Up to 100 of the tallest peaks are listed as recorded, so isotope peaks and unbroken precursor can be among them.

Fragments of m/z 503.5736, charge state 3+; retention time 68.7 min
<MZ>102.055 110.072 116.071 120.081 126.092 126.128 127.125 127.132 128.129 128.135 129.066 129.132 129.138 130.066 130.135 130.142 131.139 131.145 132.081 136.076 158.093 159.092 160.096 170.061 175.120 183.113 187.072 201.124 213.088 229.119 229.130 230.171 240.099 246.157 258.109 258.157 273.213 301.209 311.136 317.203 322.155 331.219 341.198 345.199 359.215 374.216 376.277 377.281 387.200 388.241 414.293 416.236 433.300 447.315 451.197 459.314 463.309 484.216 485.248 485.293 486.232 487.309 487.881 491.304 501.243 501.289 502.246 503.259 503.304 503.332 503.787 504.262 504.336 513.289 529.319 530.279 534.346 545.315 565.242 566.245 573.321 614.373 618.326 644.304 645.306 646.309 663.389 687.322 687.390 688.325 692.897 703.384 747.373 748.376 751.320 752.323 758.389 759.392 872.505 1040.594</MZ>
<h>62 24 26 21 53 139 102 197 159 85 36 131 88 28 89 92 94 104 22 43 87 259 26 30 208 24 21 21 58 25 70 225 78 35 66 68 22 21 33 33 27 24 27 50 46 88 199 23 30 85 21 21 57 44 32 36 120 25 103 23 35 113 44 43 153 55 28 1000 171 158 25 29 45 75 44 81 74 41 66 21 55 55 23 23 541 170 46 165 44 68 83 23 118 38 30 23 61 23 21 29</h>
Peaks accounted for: 175.120 -> y1 +R, 322.155 -> y2 +M(+15.99), 451.197 -> y3 +E, 565.242 -> y4 +N, 751.320 -> y5 +W, 359.215 -> b1 +(+229.16)-E, 416.236 -> b2 +G, 530.279 -> b3 +N, 645.306 -> b4 +D, 758.389 -> b5 +L, 158.093 -> y1-NH3, 258.157 -> y2-CH4SO, 387.200 -> y3-CH4SO, 501.243 -> y4-CH4SO, 687.322 -> y5-CH4SO, 331.219 -> a1, 388.241 -> a2, 102.055 -> imm(E), 159.092 -> imm(W), 230.171 -> intact tag, 126.128 -> reporter ion, 127.125 -> reporter ion, 127.132 -> reporter ion, 128.129 -> reporter ion, 128.135 -> reporter ion, 129.132 -> reporter ion, 129.138 -> reporter ion, 130.135 -> reporter ion, 130.142 -> reporter ion, 131.139 -> reporter ion, 131.145 -> reporter ion, 160.096 -> imm(W)+i, 502.246 -> y4-CH4SO+i, 566.245 -> y4+i, 646.309 -> b4+i, 688.325 -> y5-CH4SO+i, 752.323 -> y5+i, 759.392 -> b5+i
Rank 1: (+229.16)-EGNDLWNEM(+15.99)R
Probability: 99%
Modified residues: a TMT 6/10/11-plex tag on the N-terminus and oxidation on M9
Formula: C60[13C]4H98N17[15N]O22S
Calculated mass: 1507.6928 Da
Intensity explained: 49%
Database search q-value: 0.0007
Species: Desulfitobacterium hafniense

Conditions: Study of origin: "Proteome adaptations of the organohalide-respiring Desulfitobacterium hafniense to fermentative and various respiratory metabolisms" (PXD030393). Derived from Desulfitobacterium hafniense DCB-2. Digestion was done with trypsin. The peptide ions were fragmented by HCD; the mass spectrometer was Orbitrap Fusion Lumos.